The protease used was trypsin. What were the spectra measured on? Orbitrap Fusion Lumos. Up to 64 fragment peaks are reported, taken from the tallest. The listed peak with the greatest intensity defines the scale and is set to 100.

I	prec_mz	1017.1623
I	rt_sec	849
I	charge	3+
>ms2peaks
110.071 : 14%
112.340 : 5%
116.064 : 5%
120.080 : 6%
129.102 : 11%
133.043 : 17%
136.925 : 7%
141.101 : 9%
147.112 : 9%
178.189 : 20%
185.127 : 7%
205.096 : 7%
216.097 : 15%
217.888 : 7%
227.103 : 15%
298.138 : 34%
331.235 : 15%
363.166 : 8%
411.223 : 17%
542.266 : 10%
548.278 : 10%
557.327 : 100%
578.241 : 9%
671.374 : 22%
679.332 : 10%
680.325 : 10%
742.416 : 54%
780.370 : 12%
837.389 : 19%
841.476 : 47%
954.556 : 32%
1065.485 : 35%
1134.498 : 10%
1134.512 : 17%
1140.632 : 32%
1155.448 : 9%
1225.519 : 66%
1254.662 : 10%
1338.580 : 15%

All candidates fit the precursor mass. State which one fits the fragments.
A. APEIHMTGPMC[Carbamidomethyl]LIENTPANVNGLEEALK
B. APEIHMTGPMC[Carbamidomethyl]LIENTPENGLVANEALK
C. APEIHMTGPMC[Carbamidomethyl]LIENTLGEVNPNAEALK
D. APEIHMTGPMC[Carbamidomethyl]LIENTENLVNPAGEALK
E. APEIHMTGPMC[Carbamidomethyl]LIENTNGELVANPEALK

Choice E (APEIHMTGPMC[Carbamidomethyl]LIENTNGELVANPEALK).

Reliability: 0.99
Marked peaks: 110.071: immonium H, 129.102: y1-H2O, 133.043: immonium C(cam), 141.101: a2, 147.112: y1, 185.127: int AL, 216.097: int NT, 227.103: int PE, 298.138: b3, 331.235: y3, 411.223: b4, 548.278: b5, 557.327: y5, 671.374: y6, 679.332: b6, 742.416: y7, 780.370: b7, 837.389: b8, 841.476: y8, 954.556: y9, 1065.485: b10, 1140.632: y11, 1225.519: b11, 1254.662: y12, 1338.580: b12